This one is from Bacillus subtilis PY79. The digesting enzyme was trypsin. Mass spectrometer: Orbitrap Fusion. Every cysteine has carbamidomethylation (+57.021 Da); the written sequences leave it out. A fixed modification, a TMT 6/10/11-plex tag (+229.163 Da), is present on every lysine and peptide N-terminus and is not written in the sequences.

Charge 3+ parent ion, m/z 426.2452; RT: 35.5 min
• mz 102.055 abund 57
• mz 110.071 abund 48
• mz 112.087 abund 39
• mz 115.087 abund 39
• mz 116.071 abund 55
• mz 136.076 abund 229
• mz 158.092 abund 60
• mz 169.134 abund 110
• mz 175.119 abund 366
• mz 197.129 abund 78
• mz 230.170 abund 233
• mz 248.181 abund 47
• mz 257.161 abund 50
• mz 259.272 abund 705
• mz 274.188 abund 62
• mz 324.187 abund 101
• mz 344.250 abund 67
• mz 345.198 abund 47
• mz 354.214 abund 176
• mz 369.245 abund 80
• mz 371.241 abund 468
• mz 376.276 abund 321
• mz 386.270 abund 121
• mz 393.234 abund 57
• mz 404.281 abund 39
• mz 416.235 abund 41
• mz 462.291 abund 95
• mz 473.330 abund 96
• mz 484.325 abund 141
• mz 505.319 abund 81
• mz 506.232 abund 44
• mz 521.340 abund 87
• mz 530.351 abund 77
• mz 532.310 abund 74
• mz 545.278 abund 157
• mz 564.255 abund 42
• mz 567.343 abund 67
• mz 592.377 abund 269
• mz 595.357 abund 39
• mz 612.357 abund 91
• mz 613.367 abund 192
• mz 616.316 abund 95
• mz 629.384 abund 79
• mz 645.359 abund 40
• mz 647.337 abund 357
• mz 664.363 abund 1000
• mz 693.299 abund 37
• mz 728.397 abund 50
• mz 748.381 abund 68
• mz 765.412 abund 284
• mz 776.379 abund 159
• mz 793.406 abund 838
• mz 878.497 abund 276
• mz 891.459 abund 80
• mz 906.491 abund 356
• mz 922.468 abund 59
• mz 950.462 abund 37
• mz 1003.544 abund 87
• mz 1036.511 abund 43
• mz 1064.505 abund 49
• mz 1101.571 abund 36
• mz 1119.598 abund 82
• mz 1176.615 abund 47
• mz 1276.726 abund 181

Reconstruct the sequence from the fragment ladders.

The precursor m/z of 426.2452 at charge 3+ translates to a neutral mass of 1275.714 Da.

y fragments, read from the C-terminus, starting with one water and one proton (19.018):
y1 175.119: +156.101 = R
y2 274.188: +99.069 = V
y3 371.241: +97.053 = P
y4 484.325: +113.084 = L/I
y5 613.367: +129.042 = E
y6 728.397: +115.030 = D
y7 891.459: +163.062 = Y
Remaining mass between the last y ion and MH+: 385.26 = R with the terminal +229.16

b series from the N-terminal end, starting value H+ (1.007):
b1 386.270: +385.263 = R with the terminal +229.16
b3 664.363: +278.093 = possibly D + Y, or F + M, or M + M(+15.99) (order not shown)
b4 793.406: +129.043 = E
b5 906.491: +113.085 = L/I
b6 1003.544: +97.053 = P
Difference between MH+ less water and the last b ion: 255.17 = possibly R + V (order not shown)

We match the spectrum to RYDELPVR, calculated mass 1275.714 Da. These steps cannot tell L from I.

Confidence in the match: very strong, 99%
Assigned peaks:
ion	m/z
imm. E	102.055
imm. R-NH3	112.087
imm. Y	136.076
y1-NH3	158.092
int PV-CO	169.134
y1	175.119
int PV	197.129
whole tag	230.170
y2-NH3	257.161
y2	274.188
y3-NH3	354.214
y3	371.241
b1	386.270
y4	484.325
a2	521.340
b2-NH3	532.310
y5-H2O	595.357
y5	613.367
b3-NH3	647.337
b3	664.363
y6	728.397
a4	765.412
b4-NH3	776.379
b4	793.406
a5	878.497
y7	891.459
b5	906.491
b6	1003.544
prec	1276.726